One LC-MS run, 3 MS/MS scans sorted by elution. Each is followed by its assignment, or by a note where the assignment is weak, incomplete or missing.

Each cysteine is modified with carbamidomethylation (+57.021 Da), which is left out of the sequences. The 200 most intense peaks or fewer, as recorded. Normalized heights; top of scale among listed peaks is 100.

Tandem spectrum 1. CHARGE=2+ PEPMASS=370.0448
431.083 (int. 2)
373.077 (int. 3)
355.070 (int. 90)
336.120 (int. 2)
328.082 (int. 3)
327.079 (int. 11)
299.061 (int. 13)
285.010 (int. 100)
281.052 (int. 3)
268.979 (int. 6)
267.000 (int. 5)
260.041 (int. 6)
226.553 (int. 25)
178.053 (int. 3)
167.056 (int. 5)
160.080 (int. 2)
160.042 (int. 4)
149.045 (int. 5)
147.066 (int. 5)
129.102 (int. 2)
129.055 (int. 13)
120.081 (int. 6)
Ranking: unknown
Precursor neutral mass: 738.075 Da

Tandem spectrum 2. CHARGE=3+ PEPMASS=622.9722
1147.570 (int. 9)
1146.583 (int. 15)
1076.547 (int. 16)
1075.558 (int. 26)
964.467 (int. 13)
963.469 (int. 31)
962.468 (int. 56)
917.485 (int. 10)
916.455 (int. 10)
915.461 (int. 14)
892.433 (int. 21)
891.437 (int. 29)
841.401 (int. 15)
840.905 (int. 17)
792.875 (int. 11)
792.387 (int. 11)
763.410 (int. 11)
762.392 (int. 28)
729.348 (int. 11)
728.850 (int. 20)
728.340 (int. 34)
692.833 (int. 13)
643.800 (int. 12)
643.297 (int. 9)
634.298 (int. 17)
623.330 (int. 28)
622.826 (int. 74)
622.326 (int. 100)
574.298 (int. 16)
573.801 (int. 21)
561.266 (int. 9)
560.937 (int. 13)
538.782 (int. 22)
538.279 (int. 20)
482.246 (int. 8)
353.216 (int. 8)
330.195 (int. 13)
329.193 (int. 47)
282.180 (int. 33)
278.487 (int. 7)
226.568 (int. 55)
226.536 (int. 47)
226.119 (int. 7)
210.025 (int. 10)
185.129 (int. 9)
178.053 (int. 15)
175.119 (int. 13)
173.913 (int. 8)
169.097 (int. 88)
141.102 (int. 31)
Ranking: {"VSPQAVTTYMEEEARR": "probable"}
Modified residues: none
Molecular formula: C78H127N23O28S
Monoisotopic mass: 1865.8942 Da
Precursor neutral mass: 1865.895 Da
Residues whose order the peaks leave open: V1-S2, T7-R15
Ion assignments: 169.097 b2-18, 728.340 y12(2+), 840.905 y14(2+), 634.298 y10-18(2+), 841.401 y14(2+) 13C, 560.937 y14(3+), 175.119 y1, 692.833 y11(2+), 643.800 y10(2+) 13C, 792.387 y13(2+), 643.297 y10(2+)

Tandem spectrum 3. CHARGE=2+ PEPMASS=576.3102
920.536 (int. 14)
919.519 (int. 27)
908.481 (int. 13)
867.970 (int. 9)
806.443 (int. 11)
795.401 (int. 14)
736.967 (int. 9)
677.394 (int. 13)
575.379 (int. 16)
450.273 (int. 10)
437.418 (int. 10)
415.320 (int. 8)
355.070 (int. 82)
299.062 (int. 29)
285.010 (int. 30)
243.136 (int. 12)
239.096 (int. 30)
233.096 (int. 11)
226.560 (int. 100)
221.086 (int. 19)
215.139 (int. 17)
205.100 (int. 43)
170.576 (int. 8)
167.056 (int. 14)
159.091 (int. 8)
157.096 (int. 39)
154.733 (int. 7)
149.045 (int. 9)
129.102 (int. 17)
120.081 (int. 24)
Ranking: {"TMLENIGFVK": "probable"}
Modified residues: none
Molecular formula: C52H86N12O15S
Monoisotopic mass: 1150.6056 Da
Precursor neutral mass: 1150.606 Da
Residues whose order the peaks leave open: T1-M2, N5-I6, G7-K10
Ion assignments: 205.100 a2, 919.519 y8, 120.081 immonium F, 129.102 y1-18, 677.394 y6, 806.443 y7, 233.096 b2, 450.273 y4

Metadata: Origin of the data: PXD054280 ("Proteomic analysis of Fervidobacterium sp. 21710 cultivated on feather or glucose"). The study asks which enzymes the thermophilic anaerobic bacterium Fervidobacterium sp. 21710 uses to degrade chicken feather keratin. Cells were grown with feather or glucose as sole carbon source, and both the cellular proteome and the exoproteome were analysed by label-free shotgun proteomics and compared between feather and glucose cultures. Proteins extracted by bead-beating, short SDS-PAGE migration, single band excised, cysteines alkylated, trypsin digestion; peptides analysed on Orbitrap Exploris 480 in data-dependent mode; spectral counting. The sample: organism: Fervidobacterium sp; strain: DSM 21710; genome: CP126500. The peptides come from proteins digested with trypsin. Mass spectrometer used: Orbitrap Exploris 480.